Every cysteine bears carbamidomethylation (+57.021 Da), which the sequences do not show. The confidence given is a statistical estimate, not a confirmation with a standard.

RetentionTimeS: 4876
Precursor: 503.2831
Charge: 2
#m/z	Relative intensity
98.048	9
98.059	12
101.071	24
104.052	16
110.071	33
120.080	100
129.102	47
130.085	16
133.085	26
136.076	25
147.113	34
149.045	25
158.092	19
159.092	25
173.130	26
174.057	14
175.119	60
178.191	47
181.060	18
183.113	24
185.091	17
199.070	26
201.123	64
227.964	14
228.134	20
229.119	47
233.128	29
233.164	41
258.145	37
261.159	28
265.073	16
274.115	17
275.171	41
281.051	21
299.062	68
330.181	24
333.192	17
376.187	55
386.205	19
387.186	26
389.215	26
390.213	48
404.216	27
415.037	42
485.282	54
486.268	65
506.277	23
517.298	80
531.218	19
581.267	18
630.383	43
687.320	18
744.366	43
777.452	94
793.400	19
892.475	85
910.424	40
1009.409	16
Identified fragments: 147.11 y1 +K, 404.22 y3 +QE, 517.30 y4 +L, 630.38 y5 +L, 777.45 y6 +F, 892.48 y7 +D, 229.12 b2 +LD, 376.19 b3 +F, 129.10 y1-H2O, 130.09 y1-NH3, 258.15 y2-H2O, 386.21 y3-H2O, 387.19 y3-NH3, 201.12 a2, 101.07 immonium Q, 120.08 immonium F
Interpretation: LDFLLQEK
Reliability: 99%
Mods: none | Monoisotopic mass: 1004.5542 Da | Intensity explained: 40% | Bonds covered: 6 of 7 | Order taken from the database: Q6-E7

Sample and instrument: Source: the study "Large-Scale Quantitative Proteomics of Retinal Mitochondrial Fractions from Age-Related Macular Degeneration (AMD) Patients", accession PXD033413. The sample originates from Homo sapiens. The sample: material: retinal pigment epithelium, organelle-enriched fraction; clinical group: no AMD (Minnesota Grading System stage 1). The sample was digested using trypsin. MS used: Orbitrap Fusion Lumos.